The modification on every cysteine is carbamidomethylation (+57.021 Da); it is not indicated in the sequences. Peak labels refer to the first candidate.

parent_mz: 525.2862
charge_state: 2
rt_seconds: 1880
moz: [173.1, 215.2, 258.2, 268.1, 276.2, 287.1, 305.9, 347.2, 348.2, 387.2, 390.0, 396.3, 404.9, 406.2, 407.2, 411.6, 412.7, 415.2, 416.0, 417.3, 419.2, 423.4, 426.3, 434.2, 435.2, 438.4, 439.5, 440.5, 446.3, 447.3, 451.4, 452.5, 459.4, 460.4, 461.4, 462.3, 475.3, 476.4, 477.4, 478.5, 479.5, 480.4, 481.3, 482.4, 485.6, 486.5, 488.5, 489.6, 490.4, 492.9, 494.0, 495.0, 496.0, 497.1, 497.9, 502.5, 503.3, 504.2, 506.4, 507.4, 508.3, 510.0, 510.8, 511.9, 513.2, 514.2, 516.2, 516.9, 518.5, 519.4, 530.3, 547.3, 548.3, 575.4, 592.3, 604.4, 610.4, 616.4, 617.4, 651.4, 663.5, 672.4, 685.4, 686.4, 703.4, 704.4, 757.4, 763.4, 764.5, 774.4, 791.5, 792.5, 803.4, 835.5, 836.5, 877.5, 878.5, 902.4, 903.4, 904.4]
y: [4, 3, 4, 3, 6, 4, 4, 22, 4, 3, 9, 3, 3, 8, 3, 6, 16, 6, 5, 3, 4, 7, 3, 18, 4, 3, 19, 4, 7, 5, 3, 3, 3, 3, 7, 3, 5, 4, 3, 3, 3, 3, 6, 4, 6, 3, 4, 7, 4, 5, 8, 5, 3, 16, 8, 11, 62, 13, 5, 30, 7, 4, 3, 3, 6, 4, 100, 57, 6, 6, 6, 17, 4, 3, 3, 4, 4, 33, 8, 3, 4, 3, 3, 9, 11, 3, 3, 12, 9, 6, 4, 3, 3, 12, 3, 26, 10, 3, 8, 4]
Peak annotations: {"516.2": "precursor-H2O++", "503.3": "y5", "616.4": "y6", "877.5": "y8", "347.2": "y3", "439.5": "y8++", "434.2": "b4", "547.3": "b5", "504.2": "y5 isotope", "763.4": "y7", "703.4": "b7", "878.5": "y8 isotope", "686.4": "b7-NH3", "406.2": "a4", "617.4": "y6 isotope", "903.4": "b9", "446.3": "y4", "276.2": "y2", "774.4": "b8", "530.3": "b5-NH3", "435.2": "b4 isotope", "258.2": "y2-H2O", "548.3": "b5 isotope", "287.1": "b3", "173.1": "b2", "904.4": "b9 isotope", "757.4": "b8-NH3", "704.4": "b7 isotope", "685.4": "b7-H2O"}
Interpretation: ATNFIGVAEK [confident, 99%]
Modified residues: none; Monoisotopic mass: 1048.5553 Da; Error: +2.4 ppm; Cleavages seen: 8 of 9; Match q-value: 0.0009

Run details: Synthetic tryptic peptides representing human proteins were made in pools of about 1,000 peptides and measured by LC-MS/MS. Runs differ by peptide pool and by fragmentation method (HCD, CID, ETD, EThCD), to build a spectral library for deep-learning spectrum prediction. Conditions of this sample: run type: standard; material: synthetic tryptic peptide pool. The fragmentation method was CID, and the measurements were made on Orbitrap Fusion ETD. Low-resolution MS/MS; allow 0.5 m/z on fragment masses. No biological sample was used; the peptides were synthesised.